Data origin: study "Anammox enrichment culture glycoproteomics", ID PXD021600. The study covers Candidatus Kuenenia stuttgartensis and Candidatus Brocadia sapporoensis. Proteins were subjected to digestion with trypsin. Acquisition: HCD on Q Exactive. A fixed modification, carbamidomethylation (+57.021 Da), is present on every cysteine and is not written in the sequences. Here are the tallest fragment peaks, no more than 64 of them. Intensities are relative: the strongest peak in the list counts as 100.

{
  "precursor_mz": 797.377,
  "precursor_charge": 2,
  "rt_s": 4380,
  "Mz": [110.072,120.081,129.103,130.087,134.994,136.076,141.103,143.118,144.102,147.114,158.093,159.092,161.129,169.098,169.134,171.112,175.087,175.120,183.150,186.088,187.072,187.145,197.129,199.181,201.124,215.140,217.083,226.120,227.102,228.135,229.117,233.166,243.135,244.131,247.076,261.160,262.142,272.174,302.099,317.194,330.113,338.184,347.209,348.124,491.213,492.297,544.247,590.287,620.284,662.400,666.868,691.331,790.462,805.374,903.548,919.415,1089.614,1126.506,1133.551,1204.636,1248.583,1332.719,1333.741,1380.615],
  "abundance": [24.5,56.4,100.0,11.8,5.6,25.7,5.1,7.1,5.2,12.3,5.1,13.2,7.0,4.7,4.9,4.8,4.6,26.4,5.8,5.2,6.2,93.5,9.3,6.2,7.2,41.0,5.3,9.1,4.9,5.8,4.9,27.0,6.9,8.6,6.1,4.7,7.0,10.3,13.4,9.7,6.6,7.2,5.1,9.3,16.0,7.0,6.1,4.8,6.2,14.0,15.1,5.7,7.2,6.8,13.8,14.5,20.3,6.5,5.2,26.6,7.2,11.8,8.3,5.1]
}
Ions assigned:
* 262.142 = y2
* 491.213 = y4
* 590.287 = y5
* 691.331 = y6
* 805.374 = y7
* 919.415 = y8
* 1133.551 = y10
* 1248.583 = y11
* 215.140 = b2
* 244.131 = y2-H2O
* 197.129 = b2-H2O
* 544.247 = b5-H2O
* 187.145 = a2
* 330.113 = int(MDT-H2O)
* 348.124 = int(MDT)
First choice: TLMDTINNTVNDKD
P(correct): 99%
Calculated monoisotopic mass: 1592.7352 Da
Cleavages seen: 9 of 13
Neutral mass: 1592.739 Da
Peptide ends: one end was not made by the enzyme